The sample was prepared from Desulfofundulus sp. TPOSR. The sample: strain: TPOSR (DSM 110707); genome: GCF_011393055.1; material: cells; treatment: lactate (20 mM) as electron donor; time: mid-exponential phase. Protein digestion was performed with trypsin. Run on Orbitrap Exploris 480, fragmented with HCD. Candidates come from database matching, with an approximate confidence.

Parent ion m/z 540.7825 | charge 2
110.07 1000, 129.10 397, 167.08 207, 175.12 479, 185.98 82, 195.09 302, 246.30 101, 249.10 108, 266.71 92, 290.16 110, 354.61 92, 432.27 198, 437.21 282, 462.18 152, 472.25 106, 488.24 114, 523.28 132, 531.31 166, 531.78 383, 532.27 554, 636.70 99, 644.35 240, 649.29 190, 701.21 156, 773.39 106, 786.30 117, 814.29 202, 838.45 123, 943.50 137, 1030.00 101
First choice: HGLEPDTRR (0.99)
Modifications: none
Chemical formula: C44H73N17O15
Theoretical neutral mass: 1079.5472 Da
Backbone bonds with an ion: 6 of 8
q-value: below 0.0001
Source protein: Ferrous iron transport protein B (SAMN02745219_02510, A0A1M6J5A2)
Protein positions: 210-218
Precursor neutral mass: 1079.550 Da
Residues the ladder does not order: P5-D6, T7-R8
Fragment matches:
* 110.07 = H immonium
* 175.12 = y1+
* 195.09 = b2+
* 290.16 = b3-H2O+
* 432.27 = y3+
* 437.21 = b4+
* 472.25 = y8++
* 531.78 = prec-H2O++
* 532.27 = prec-NH3++
* 644.35 = y5+
* 649.29 = b6+
* 773.39 = y6+
* 943.50 = y8+